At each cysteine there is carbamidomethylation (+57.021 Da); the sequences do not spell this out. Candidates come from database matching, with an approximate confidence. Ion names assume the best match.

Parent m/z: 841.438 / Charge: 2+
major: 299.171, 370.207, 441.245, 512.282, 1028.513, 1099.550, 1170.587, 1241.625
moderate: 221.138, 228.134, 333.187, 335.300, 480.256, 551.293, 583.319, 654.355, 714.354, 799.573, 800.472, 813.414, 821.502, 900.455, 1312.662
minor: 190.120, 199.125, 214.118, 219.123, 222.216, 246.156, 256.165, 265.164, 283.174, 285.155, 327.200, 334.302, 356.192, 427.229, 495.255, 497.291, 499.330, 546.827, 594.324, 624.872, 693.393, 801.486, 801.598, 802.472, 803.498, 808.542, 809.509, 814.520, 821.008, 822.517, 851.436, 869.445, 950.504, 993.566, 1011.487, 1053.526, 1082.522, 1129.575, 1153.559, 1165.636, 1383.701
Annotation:
ion	m/z
y2 +AR	246.156
y3 +S	333.187
y4 +F	480.256
y5 +A	551.293
y6 +Y	714.354
y8 +SV	900.455
y9 +Q	1028.513
y10 +A	1099.550
y11 +A	1170.587
y12 +A	1241.625
y13 +A	1312.662
y14 +A	1383.701
b2 +[Carbamyl]-LA	228.134
b3 +A	299.171
b4 +A	370.207
b5 +A	441.245
b6 +A	512.282
b7 +A	583.319
b8 +A	654.355
b10 +QS	869.445
y9-NH3	1011.487
y10-NH3	1082.522
y11-NH3	1153.559
b10-H2O	851.436
b11-H2O	950.504
int. AAA	214.118
int. AAAA	285.155
Rank 1: [Carbamyl]-LAAAAAAAQSVYAFSAR 99%
Mods: carbamylation on the N-terminus | Formula: C74H116N22O23 | Calculated monoisotopic mass: 1680.8584 Da | Matched intensity: 73% | Order taken from the database: L1-A2, A16-R17

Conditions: Sample origin: Homo sapiens. The sample: strain: BT-474; material: cultured breast cancer cells; extract: full proteome, hydrophilic strong anion exchange fractionation; fraction: 2. Proteins were cut into peptides with trypsin. Fragmentation mode: HCD.